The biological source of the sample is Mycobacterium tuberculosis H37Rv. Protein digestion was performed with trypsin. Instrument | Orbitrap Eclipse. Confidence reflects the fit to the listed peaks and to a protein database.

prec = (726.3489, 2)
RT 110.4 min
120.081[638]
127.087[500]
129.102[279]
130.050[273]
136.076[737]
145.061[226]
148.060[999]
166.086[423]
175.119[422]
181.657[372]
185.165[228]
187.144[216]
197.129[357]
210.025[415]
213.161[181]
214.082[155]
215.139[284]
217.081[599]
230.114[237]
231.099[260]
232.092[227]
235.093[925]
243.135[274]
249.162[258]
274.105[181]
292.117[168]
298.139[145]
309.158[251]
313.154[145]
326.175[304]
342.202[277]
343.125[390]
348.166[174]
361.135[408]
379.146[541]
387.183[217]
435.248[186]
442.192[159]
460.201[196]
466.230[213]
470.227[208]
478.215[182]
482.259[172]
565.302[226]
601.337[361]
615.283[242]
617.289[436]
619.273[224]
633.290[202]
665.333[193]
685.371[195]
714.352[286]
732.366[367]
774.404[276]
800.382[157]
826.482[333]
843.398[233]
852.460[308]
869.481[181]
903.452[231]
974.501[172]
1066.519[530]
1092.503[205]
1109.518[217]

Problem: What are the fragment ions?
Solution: y1-H2O 130.050 | y1 148.060 | a2 187.144 | b2-H2O 197.129 | int. SGS-H2O 214.082 | b2 215.139 | y2-H2O 217.081 | int. SGS 232.092 | y2 235.093 | y3-H2O 274.105 | y3 292.117 | b3-H2O 326.175 | int. VLE 342.202 | y4-H2O 361.135 | y4 379.146 | y5-H2O 460.201 | y5 478.215 | b6-H2O 615.283 | b6 633.290 | b7-H2O 714.352 | b7 732.366

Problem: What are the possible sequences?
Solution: LTEMSAVLEVSGSE
Certainty: secure

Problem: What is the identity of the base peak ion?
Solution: m/z 148.060 represents y1, namely the last residue (E), charge 1+.

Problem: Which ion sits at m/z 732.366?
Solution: m/z 732.366 is identified as b7, representing the first 7 residues (LTEMSAV), charge 1+.